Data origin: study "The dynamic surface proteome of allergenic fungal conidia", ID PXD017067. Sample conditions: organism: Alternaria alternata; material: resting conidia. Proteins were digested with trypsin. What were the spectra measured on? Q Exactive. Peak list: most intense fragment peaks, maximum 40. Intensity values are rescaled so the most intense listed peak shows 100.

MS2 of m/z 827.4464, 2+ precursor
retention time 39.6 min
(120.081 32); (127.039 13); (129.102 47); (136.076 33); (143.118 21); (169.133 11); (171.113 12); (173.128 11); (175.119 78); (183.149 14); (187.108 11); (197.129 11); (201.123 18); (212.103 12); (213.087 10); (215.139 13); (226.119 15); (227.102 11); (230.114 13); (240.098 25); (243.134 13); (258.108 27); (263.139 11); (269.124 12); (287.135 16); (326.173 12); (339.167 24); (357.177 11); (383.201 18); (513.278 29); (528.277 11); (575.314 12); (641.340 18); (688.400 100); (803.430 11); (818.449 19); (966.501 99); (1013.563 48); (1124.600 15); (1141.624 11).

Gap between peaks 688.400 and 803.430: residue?
The observed gap, 115.030, agrees with the residue mass of aspartate (D), 115.027.

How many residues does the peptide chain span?
It has 15 residues.

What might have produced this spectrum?
[Acetyl]-AGSVRQPIDIASLER
Certainty: 99%
Other contenders: none close

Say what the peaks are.
y1	175.119
y5	575.314
y6	688.400
y7	803.430
y9	1013.563
y10	1141.624
b3	258.108
b4	357.177
b5	513.278
b6	641.340
b9	966.501
y2-NH3	287.135
y10-NH3	1124.600
b3-H2O	240.098
b4-H2O	339.167
a3	230.114
p-H2O++	818.449
int. SL-CO	173.128
int. SV	187.108
int. SL	201.123
int. LE-CO	215.139
int. QP	226.119
int. LE	243.134
int. PID	326.173

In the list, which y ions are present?
y1, y5, y6, y7, y9 and y10.

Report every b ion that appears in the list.
b3, b4, b5, b6 and b9.